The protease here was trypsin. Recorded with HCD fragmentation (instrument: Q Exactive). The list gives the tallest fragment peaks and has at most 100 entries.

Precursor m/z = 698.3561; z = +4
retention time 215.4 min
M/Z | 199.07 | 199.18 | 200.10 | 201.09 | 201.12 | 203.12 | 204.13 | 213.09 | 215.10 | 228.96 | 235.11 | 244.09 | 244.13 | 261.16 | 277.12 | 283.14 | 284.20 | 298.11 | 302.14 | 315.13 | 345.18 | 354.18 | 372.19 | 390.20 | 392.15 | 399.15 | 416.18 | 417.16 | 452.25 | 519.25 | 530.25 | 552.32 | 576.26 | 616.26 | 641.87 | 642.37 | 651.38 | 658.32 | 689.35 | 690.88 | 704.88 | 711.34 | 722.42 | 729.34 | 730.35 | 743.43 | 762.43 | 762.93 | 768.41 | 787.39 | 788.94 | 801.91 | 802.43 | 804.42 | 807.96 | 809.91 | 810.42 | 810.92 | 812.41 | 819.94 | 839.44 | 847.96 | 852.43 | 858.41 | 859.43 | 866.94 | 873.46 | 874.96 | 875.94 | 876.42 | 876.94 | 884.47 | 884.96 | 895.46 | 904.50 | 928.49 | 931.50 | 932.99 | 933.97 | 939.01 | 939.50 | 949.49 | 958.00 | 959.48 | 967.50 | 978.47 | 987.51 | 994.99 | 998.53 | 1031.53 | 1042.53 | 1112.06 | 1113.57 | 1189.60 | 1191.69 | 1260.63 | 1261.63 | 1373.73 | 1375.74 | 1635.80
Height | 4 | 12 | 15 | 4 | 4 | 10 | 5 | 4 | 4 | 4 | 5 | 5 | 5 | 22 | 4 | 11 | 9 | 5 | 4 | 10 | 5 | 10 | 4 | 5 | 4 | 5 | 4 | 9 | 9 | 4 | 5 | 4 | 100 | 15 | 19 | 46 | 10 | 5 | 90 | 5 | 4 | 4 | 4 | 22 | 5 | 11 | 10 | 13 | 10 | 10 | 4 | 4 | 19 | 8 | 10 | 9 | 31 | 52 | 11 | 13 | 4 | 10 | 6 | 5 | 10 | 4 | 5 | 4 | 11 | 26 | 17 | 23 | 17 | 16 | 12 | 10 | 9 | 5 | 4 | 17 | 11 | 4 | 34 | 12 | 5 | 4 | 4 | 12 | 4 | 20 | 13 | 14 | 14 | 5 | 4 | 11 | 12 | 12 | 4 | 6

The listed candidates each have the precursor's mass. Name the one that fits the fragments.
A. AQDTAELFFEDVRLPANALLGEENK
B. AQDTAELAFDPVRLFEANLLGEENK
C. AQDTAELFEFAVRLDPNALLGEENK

A, namely AQDTAELFFEDVRLPANALLGEENK. Compare the matched b and y ions: 24 for A, 15 for B and 20 for C.

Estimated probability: 99%
Peak assignments:
200.10 b2
201.09 int(AE)
215.10 int(DV)
244.09 int(QD)
244.13 y2-17
261.16 y2
277.12 int(FE)
283.14 int(PAN)
284.20 int(LLG)
298.11 b3-17
302.14 int(TAE)
315.13 b3
345.18 y6^2
354.18 int(PANA)
372.19 y3-18
390.20 y3
392.15 int(FED)
399.15 b4-17
416.18 b4
417.16 int(DTAE)
519.25 y4
576.26 y5
616.26 b6
689.35 y6
711.34 b7-18
729.34 b7
762.43 y14^2
762.93 y14^2+i
802.43 y7
819.94 y15^2
858.41 b8-18
866.94 b15^2
873.46 y8
875.94 y16-17^2
876.42 b8
884.47 y16^2
949.49 y17-17^2
958.00 y17^2
959.48 b17^2
987.51 y9
994.99 b18^2
1031.53 y18^2
1042.53 b19-18^2
1635.80 b14